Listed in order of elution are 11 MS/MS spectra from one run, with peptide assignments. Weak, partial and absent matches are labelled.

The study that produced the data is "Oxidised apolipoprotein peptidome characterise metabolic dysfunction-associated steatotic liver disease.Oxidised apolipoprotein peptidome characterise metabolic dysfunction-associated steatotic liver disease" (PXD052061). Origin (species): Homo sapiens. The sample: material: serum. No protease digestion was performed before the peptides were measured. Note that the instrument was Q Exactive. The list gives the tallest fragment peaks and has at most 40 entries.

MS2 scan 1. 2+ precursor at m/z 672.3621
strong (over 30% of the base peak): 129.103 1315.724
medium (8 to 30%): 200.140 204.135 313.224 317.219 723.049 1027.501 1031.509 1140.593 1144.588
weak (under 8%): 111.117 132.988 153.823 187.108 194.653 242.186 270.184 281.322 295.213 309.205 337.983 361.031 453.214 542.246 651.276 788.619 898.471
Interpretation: AKIDQNVEELKG
Confidence: 90%
Elemental formula: C57H98N16O21
Explained intensity: 40%
Stretches of unproven order: A1-K2, D4-E8, K11-G12
Fragment assignments: y2 204.135; b2 200.140; y10 1144.588; y9 1031.509; b10 1140.593; b9 1027.501; b3 313.224; y3 317.219; b8 898.471; b3-H2O 295.213; y2-NH3 187.108

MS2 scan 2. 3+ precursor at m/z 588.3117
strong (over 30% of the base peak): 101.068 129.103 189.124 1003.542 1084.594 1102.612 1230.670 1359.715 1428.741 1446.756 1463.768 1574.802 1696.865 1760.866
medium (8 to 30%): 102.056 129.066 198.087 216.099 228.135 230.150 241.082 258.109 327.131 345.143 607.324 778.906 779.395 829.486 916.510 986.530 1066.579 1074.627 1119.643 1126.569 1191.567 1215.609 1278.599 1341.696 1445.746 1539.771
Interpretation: TKTAKDALSSVQESQVA
Confidence: 99%
Elemental formula: C73H127N21O29
Explained intensity: 67%
Stretches of unproven order: T1-K2, T3-L8, V16-A17
Fragment assignments: b12 1230.670; b13 1359.715; b15 1574.802; b11 1102.612; b14-H2O 1428.741; y2 189.124; b14 1446.756; b10 1003.542; b11-H2O 1084.594; int(SQ) 216.099; b2 230.150; b8 829.486; int(QE) 258.109; int(QES-H2O) 327.131; b15-H2O++ 778.906; immonium E 102.056; b13-H2O 1341.696; b15-NH3++ 779.395; int(VQ) 228.135; b9 916.510; int(QES) 345.143; int(SQ-H2O) 198.087; b12-NH3++ 607.324

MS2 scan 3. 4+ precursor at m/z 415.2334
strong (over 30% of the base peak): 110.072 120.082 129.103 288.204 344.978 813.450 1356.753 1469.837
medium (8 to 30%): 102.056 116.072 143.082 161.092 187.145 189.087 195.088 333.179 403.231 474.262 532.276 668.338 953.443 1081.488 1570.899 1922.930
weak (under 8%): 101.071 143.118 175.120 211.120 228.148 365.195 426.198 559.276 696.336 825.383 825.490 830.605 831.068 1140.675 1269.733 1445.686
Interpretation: STLSEKAKPALEDLR
Confidence: 99%
Elemental formula: C71H124N20O25
Explained intensity: 36%
Stretches of unproven order: S4-E5, K6-K8, P9-L11
Fragment assignments: y12 1356.753; y2 288.204; y13 1469.837; y7 813.450; y4 532.276; y14 1570.899; a2 161.092; y3 403.231; b2 189.087; immonium E 102.056; y1 175.120; y10 1140.675

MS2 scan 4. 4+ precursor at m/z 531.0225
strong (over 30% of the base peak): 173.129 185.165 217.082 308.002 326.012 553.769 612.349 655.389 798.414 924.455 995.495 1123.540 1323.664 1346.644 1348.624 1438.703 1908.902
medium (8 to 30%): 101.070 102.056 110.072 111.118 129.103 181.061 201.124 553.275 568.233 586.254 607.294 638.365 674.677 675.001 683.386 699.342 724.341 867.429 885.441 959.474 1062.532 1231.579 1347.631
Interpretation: VLRENADSLQASLRPHADE
Confidence: 99%
Elemental formula: C88H145N29O32
Explained intensity: 60%
Stretches of unproven order: R3-N5, S12-L13, P15-E19
Fragment assignments: y9 995.495; y10 1123.540; y12 1323.664; y10-NH3++ 553.769; y13 1438.703; y8 924.455; a6 655.389; y17 1908.902; int(SL-CO) 173.129; b5 612.349; a2 185.165; b7 798.414; y10-H2O++ 553.275; immonium H 110.072; immonium Q 101.070; b8 885.441; y18+++ 674.677; y5 568.233; int(SL) 201.124; y6 724.341; b6 683.386; immonium E 102.056; b8-H2O 867.429

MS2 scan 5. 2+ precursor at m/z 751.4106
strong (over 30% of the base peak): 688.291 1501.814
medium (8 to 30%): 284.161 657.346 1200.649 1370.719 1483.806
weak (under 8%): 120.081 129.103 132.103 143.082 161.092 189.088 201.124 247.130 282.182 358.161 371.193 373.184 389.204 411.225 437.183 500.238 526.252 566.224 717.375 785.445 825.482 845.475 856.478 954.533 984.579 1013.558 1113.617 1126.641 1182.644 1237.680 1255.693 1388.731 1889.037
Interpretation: STLSEKAKPALEDL
Confidence: 99%
Elemental formula: C65H112N16O24
Explained intensity: 67%
Stretches of unproven order: S1-T2, P9-A10
Fragment assignments: prec 1501.814; b13 1370.719; y11 1200.649; y6 657.346; b3-H2O 284.161; b12 1255.693; b2 189.088; b7 717.375; y8 856.478; y7 785.445; b8 845.475; b11 1126.641; y9 984.579; a2 161.092; y11-H2O 1182.644; y1 132.103; y2 247.130; y3-H2O 358.161; y10 1113.617; b5-H2O 500.238; int(PALED) 526.252; b12-H2O 1237.680; b4-H2O 371.193; b4 389.204; b10 1013.558; int(PALE) 411.225; int(PAL) 282.182

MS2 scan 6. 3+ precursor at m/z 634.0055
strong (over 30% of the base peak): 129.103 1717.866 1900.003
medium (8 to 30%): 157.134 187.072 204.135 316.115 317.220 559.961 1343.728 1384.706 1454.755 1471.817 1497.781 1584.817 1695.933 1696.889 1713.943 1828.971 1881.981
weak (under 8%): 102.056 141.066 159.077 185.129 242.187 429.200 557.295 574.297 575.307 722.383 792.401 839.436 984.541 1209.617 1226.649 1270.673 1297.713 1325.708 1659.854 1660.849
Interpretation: ADELKAKIDQNVEELKG
Confidence: 99%
Elemental formula: C81H138N22O30
Explained intensity: 54%
Stretches of unproven order: A6-D9, Q10-N11, K16-G17
Fragment assignments: prec 1900.003; b3 316.115; y2 204.135; b2 187.072; y16 1828.971; y13 1471.817; y15 1713.943; b13 1454.755; y12 1343.728; b15 1696.889; y3 317.220; y15-H2O 1695.933; b9 984.541; b14++ 792.401; y5 575.307; b12 1325.708; a12 1297.713; b11 1226.649; a2 159.077; b11-NH3 1209.617; b4 429.200; immonium E 102.056; b5 557.295

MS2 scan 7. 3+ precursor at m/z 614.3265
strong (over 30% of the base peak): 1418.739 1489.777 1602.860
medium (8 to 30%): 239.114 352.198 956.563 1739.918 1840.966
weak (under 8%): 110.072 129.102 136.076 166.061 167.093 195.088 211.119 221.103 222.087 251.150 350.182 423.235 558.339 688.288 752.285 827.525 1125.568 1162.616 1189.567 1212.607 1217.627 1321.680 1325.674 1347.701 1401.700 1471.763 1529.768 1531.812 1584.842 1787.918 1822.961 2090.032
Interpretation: THLAPYSDELRQRLAA
Confidence: 99%
Elemental formula: C80H129N25O25
Explained intensity: 85%
Stretches of unproven order: Y6-D8, L10-R11, Q12-A16
Fragment assignments: y14 1602.860; y13 1489.777; y12 1418.739; prec 1840.966; b2 239.114; y15 1739.918; b3 352.198; y8 956.563; y12-NH3 1401.700; immonium H 110.072; y7 827.525; y13-H2O 1471.763; b4 423.235; a2 211.119; b2-H2O 221.103; immonium Y 136.076; y11 1321.680; int(HL) 251.150; y14-H2O 1584.842; y5 558.339

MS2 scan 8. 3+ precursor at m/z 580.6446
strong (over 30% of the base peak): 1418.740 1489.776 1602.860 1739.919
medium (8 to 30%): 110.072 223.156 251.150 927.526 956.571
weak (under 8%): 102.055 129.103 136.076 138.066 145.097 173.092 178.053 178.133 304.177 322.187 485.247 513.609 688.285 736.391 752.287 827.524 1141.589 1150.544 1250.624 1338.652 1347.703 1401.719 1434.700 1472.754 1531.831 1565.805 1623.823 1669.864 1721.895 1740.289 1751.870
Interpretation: HLAPYSDELRQRLAA
Confidence: 90%
Elemental formula: C76H122N24O23
Explained intensity: 86%
Stretches of unproven order: P4-D7, L9-A15
Fragment assignments: y13 1489.776; prec 1739.919; y14 1602.860; y12 1418.740; immonium H 110.072; b2 251.150; a2 223.156; y8 956.571; b3-H2O 304.177; y7 827.524; y13-NH3 1472.754; y12-NH3 1401.719; b3 322.187; immonium Y 136.076; y10-NH3 1141.589; immonium E 102.055; y13-H2O++ 736.391

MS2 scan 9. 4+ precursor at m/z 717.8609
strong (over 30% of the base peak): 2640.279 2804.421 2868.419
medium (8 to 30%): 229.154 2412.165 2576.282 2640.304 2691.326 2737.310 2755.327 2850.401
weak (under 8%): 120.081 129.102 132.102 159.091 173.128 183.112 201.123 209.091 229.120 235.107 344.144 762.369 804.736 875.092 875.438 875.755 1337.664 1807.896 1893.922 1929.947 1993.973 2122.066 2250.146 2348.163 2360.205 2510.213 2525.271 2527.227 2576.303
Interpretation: LDDFQKKWQEEM[+15.9949]ELYRQKVEPL
Confidence: 90%
Elemental formula: C129H198N32O40S
Explained intensity: 81%
Stretches of unproven order: F4-Q5, Q9-K18, V19-E20
Fragment assignments: prec 2868.419; b20 2640.279; y2 229.154; y21 2755.327; b20-CH4SO 2576.282; y20 2640.304; b18 2412.165; b21 2737.310; y21-CH4SO 2691.326; b18-CH4SO 2348.163; y19 2525.271; a2 201.123; b2 229.120; y20-CH4SO 2576.303; b3 344.144; y17 2250.146; y18-H2O 2360.205; y1 132.102; y15 1993.973; immonium F 120.081; y14 1807.896; y16 2122.066; b18+++ 804.736; immonium W 159.091

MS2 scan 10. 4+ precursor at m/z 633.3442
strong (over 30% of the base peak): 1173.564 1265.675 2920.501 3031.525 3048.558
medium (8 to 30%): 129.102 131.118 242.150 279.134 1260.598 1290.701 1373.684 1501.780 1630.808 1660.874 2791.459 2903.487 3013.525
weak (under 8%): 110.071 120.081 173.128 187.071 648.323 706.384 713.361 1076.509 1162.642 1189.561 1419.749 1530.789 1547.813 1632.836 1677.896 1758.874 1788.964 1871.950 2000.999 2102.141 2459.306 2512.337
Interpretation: ADELKAKIDQNVEELKGRLTPY
Confidence: 60%
Fragment assignments: prec++ 1265.675; y2 279.134; y21 2459.306; y6 706.384; y18 2102.141; b2 187.071

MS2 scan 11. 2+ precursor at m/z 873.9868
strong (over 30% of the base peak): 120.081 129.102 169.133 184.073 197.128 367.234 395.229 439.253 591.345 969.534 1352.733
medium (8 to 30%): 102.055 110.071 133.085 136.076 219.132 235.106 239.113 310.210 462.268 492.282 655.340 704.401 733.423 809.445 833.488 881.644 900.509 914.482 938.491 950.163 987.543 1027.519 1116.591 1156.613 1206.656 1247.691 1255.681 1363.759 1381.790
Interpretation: [-17.0265]-QGLLPVLESFKVSFLS
Confidence: 90%
Elemental formula: C84H131N17O23
Explained intensity: 50%
Stretches of unproven order: Q1-L3, L7-E8, S9-S13, L15-S16
Fragment assignments: immonium F 120.081; y12 1352.733; b4 395.229; a4 367.234; int(PVLE) 439.253; b6 591.345; y2 219.132; y10 1156.613; b13-H2O 1363.759; b5 492.282; immonium E 102.055; y8 914.482; int(LPV) 310.210; y7-H2O 809.445; b13 1381.790; y11 1255.681; int(SFKV) 462.268; y13++ 733.423; b8 833.488